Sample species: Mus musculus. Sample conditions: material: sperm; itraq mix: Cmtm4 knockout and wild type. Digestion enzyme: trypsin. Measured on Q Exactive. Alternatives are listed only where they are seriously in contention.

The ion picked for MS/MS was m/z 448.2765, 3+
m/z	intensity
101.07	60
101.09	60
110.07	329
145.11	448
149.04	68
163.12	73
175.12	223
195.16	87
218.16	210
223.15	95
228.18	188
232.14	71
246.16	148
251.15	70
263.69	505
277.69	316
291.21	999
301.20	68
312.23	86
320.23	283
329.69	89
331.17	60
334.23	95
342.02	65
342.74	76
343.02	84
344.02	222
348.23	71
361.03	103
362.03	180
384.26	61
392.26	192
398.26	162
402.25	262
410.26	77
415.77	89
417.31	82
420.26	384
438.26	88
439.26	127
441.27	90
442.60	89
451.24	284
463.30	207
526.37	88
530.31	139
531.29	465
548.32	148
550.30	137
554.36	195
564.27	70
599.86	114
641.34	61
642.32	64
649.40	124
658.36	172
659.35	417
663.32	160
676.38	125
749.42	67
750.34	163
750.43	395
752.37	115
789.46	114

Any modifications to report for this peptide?
Yes. Reportable: an iTRAQ 4-plex tag on the N-terminus, an iTRAQ 4-plex tag on K1 and an iTRAQ 4-plex tag on K7.

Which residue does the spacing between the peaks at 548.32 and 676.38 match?
It works out to 128.06, which fits glutamine (Q) (residue mass 128.06).

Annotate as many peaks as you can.
| m/z | ion |
|---|---|
| 291.21 | y1 |
| 531.29 | y3-NH3 |
| 145.11 | intact tag |
| 659.35 | y4-NH3 |
| 420.26 | y2 |
| 110.07 | imm. H |
| 277.69 | b2++ |
| 402.25 | y2-H2O |
| 554.36 | b2 |
| 658.36 | y4-H2O |
| 398.26 | b4++ |
| 548.32 | y3 |
| 530.31 | y3-H2O |
| 676.38 | y4 |
| 789.46 | y5 |
| 334.23 | b3++ |
| 223.15 | internal-HL-CO |
| 442.60 | parent-NH3+++ |
| 329.69 | y4-H2O++ |
| 526.37 | a2 |
| 417.31 | b1 |
| 251.15 | internal-HL |
| 101.07 | imm. Q |

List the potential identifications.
{"(itraq4)-K(itraq4)HLQQEK(itraq4)": 0.99}

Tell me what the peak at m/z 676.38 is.
m/z 676.38: y4, the last 4 residues (QQEK), charge 1+.